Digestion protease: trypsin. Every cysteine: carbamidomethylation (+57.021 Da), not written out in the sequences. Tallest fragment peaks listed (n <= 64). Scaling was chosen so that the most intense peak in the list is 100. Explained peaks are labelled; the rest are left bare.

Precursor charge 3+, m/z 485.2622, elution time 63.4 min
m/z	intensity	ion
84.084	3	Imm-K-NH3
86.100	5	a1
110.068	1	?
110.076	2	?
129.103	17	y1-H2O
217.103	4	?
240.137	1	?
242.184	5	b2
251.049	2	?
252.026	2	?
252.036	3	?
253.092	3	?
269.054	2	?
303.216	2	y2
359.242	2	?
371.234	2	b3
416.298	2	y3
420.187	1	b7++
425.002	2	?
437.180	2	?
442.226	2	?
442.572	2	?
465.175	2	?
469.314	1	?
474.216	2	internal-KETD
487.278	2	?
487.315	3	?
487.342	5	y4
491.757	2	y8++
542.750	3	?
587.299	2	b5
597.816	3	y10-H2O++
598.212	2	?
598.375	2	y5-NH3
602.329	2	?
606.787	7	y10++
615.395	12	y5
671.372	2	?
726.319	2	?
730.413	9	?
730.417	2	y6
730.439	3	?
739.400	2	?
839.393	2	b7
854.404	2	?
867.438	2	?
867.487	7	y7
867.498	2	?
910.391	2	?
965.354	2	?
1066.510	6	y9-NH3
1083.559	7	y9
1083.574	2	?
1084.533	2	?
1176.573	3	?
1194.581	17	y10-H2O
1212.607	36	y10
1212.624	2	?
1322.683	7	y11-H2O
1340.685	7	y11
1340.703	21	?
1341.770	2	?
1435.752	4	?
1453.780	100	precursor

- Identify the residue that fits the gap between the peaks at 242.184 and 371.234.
  A gap of 129.050 fits glutamate (E), residue mass 129.043.

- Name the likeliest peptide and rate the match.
  1) IKETDHDQAIRK, secure, 99%

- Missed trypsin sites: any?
  Missed cleavages: 2; C-terminal to K2 and R11.

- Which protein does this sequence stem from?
  Neuraminyllactose-binding hemagglutinin (C2R72_06770, A0A2T6V9P9, Helicobacter pylori), residues 203 to 214; it is shared, with other genes numbering 21.

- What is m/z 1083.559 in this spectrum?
  m/z 1083.559 = y9; the last 9 residues (TDHDQAIRK), charge 1+.